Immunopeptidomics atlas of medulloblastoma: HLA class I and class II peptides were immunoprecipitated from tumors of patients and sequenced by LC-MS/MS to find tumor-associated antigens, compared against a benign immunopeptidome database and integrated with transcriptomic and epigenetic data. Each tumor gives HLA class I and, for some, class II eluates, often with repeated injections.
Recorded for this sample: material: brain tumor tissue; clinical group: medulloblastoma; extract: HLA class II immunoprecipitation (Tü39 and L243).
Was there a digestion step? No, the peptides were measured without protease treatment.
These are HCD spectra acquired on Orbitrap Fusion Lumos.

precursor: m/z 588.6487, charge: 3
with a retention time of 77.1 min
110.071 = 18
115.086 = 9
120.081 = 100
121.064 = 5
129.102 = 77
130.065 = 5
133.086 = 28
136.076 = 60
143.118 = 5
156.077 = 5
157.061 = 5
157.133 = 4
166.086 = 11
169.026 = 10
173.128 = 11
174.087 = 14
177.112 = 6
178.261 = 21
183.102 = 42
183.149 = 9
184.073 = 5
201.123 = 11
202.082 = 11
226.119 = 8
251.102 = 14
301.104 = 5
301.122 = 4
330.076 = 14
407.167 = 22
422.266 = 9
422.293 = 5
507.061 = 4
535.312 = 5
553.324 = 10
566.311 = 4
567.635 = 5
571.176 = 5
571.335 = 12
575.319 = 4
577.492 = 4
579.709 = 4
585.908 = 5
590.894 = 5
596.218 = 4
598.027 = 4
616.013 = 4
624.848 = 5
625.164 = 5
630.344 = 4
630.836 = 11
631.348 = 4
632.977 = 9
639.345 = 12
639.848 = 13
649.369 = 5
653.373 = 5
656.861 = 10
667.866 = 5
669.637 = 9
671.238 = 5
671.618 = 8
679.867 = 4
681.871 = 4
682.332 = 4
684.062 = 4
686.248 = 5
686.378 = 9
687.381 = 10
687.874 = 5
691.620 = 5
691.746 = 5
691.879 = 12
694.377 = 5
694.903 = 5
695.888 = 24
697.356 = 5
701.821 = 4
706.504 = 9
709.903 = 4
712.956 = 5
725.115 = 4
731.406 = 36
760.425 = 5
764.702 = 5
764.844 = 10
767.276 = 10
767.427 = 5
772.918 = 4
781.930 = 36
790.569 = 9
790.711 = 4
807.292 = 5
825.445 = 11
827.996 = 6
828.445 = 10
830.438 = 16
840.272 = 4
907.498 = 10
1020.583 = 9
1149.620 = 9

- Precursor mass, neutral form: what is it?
  The calculation (m/z − 1.00728) × 3 returns 1762.924 Da.

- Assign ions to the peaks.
  y6 at 760.425; y7 +F at 907.498; y8 +L at 1020.583; y9 +E at 1149.620; y9^2 at 575.319; y10^2 +Q at 639.345; y11^2 +I at 695.888; y12^2 +A at 731.406; y13^2 +T at 781.930; y14^2 +S at 825.445; b2 +NS at 202.082; y9-18^2 at 566.311; y10-18^2 at 630.344; y10-17^2 at 630.836; y13-18^2 at 772.918; b2-18 at 184.073; a2 at 174.087; Imm-F at 120.081; y10^2 13C at 639.848

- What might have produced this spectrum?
  1. NSTAIQELFKRISEQ [0.99]

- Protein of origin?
  Tubulin beta-3 chain (TUBB3, Q13509), residues 370 to 384; it is shared, with other genes numbering 6.